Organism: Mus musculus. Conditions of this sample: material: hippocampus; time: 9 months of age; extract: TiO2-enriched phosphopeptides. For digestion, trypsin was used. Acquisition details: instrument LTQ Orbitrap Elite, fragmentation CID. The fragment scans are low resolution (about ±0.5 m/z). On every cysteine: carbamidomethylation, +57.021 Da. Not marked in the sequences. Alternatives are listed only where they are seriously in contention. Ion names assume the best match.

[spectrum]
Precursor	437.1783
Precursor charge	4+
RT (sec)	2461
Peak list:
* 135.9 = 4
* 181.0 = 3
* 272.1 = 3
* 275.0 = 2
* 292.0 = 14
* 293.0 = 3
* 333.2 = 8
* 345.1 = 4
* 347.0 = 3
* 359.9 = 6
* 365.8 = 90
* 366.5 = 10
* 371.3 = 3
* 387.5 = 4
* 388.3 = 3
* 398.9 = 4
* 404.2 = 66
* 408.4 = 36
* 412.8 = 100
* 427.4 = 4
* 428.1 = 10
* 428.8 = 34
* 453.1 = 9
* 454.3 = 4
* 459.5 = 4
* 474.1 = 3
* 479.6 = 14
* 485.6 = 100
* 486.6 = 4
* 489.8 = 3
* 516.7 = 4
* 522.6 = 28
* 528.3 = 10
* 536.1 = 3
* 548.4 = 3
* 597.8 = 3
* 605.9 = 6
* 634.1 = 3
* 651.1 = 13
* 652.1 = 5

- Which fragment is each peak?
  272.1: y2+
548.4: y9++
365.8: y9+++
605.9: y10++
404.2: y10+++
485.6: y12+++
528.3: y13+++
292.0: b2+
536.1: b4+
651.1: b5+
453.1: y12-H3PO4+++
522.6: y13-H2O+++ or y13-NH3+++
412.8: prec-H3PO4++++
652.1: b5+ iso1

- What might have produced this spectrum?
  YQDEDGPHDHS[Phospho]LPR
Certainty: 99%